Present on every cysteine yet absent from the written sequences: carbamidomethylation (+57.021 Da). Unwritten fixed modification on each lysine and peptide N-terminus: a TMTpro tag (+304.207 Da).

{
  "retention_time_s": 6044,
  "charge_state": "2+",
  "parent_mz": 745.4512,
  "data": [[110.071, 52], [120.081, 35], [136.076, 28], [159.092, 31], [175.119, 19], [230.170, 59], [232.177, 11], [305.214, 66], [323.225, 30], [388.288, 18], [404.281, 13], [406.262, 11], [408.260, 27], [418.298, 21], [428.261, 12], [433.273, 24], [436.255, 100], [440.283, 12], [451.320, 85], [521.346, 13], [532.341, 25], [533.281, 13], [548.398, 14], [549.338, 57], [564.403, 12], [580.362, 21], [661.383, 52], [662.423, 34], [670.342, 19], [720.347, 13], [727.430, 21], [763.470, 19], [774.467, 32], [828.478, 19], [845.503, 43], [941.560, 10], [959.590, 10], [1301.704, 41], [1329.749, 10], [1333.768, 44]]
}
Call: MILTFEK
Probability: 99%
Modified residues: only the fixed ones
Molecular formula: C57[13C]14H118N10[15N]4O17S
Monoisotopic mass: 1488.8871 Da
Mass error: +0.5 ppm
Matched intensity: 43%
Bonds covered: 6 of 6
Source protein: Beta-catenin-like protein 1 (Ctnnbl1, Q9CWL8)
Residues: 85-91
Species: Mus musculus
Observed mass: 1488.888 Da
Peak assignments:
120.081  immonium F
305.214  cleaved tag
408.260  a1
436.255  b1
451.320  y1
521.346  a2
549.338  b2
580.362  y2
662.423  b3
727.430  y3
763.470  b4
828.478  y4
941.560  y5

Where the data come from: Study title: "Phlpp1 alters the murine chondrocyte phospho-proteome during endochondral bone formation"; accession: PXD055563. In terms of species, the sample is from Mus musculus. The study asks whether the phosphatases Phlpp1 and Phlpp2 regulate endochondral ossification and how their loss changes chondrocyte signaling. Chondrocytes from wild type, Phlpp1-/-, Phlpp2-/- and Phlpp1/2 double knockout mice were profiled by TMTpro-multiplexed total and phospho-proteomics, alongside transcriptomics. Experimental condition: material: chondrocytes; extract: total protein (unenriched); fraction: 08. Digestion protease: trypsin. These spectra were measured on Orbitrap Fusion Lumos.